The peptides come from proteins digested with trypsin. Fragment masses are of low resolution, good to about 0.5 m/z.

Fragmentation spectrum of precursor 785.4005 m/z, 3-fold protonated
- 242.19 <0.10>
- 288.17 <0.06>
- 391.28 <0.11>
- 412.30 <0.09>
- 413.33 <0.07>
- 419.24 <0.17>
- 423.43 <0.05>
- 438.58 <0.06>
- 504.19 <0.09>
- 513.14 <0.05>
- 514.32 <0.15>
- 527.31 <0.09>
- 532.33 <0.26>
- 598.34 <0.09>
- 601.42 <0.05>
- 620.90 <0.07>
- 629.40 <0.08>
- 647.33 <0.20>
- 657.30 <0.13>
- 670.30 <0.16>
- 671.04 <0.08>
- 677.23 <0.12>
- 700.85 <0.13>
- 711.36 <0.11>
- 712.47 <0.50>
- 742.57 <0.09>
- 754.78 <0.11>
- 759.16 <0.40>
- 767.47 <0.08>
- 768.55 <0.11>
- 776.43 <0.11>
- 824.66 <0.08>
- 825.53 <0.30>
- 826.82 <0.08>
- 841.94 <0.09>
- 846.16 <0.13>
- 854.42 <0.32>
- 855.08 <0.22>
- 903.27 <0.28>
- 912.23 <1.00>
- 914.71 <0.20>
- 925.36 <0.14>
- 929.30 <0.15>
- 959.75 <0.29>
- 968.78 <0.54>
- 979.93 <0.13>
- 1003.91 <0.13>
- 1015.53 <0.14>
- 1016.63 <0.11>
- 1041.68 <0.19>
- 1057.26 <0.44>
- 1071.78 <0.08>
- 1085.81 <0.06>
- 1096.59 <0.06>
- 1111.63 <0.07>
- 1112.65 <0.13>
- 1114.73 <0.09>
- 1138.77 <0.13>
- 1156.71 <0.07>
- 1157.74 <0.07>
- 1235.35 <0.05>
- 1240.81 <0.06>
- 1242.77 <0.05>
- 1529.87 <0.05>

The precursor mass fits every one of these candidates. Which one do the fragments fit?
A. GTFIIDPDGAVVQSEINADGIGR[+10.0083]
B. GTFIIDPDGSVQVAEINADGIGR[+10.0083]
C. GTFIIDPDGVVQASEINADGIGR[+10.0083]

GTFIIDPDGVVQASEINADGIGR[+10.0083], labeled C.

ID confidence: 0.99
Matched peaks: y2 +GR[+10.0083] = 242.19, y4 +GI = 412.30, y5 +D = 527.31, y6 +A = 598.34, y7 +N = 712.47, y8 +I = 825.53, y10 +SE = 1041.68, y11 +A = 1112.65, y12 +Q = 1240.81, y12++ = 620.90, y13++ +V = 670.30, y17++ = 854.42, y18++ +D = 912.23, y19++ +I = 968.78, b4 = 419.24, b5 +I = 532.33, b6 +D = 647.33, b10 = 1015.53, b11 +V = 1114.73, b12 +Q = 1242.77, b13++ +A = 657.30, b14++ +S = 700.85, b15 +E = 1529.87, b18++ +INA = 914.71, b21++ +DGI = 1057.26, b22++ +G = 1085.81, b3-H2O = 288.17, b5-H2O = 514.32, b6-H2O = 629.40, b11-H2O = 1096.59, a4 = 391.28, y14-NH3++ or y14-H2O++ = 711.36, b10 13C = 1016.63